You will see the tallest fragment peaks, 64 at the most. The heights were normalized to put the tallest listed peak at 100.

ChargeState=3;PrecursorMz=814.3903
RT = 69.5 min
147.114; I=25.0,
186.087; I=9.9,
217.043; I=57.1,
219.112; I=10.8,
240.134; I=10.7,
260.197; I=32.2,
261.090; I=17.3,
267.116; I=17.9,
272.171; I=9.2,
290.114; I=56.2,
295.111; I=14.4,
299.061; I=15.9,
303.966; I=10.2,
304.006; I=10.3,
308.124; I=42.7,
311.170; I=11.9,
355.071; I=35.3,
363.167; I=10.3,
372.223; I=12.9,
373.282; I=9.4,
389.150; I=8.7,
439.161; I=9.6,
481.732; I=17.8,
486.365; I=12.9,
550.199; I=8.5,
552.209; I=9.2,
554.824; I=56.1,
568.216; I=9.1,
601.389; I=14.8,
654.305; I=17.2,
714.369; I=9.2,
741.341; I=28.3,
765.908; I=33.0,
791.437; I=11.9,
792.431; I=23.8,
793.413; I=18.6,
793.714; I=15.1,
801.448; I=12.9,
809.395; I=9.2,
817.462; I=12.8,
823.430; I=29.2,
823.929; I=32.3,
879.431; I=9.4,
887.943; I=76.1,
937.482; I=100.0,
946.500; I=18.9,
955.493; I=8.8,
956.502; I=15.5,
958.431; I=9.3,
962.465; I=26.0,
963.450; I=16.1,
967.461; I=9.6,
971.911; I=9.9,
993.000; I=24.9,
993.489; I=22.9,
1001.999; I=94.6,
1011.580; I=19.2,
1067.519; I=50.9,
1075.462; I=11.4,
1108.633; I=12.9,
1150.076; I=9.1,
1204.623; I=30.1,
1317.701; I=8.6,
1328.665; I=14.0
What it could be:
- GSYMEVEDNRSQVETDDLILK | 99%
PTMs: none; Chemical formula: C102H165N27O40S; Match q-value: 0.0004; From protein: Aquaporin-4 (AQP4, O77750); Observed mass: 2440.149 Da; Order not shown by the fragments: G1-Y3, N9-V13, T15-D16
Interpreted peaks: 147.114 (y1), 260.197 (y2), 373.282 (y3), 486.365 (y4), 601.389 (y5), 817.462 (y7), 946.500 (y8), 765.908 (y13(2+)), 823.430 (y14(2+)), 887.943 (y15(2+)), 937.482 (y16(2+)), 1001.999 (y17(2+)), 1067.519 (y18(2+)), 308.124 (b3), 439.161 (b4), 568.216 (b5), 879.431 (y15-NH3(2+)), 993.000 (y17-H2O(2+)), 993.489 (y17-NH3(2+)), 290.114 (b3-H2O), 550.199 (b5-H2O), 261.090 (internal ME), 267.116 (internal YM-CO), 295.111 (internal YM), 823.929 (y14(2+) isotope)

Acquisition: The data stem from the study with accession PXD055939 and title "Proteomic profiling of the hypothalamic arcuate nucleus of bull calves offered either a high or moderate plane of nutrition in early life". The sample under study is from Bos taurus. Sample details: material: hypothalamic arcuate nucleus. Proteolysis: trypsin. Acquisition: HCD on Q Exactive HF.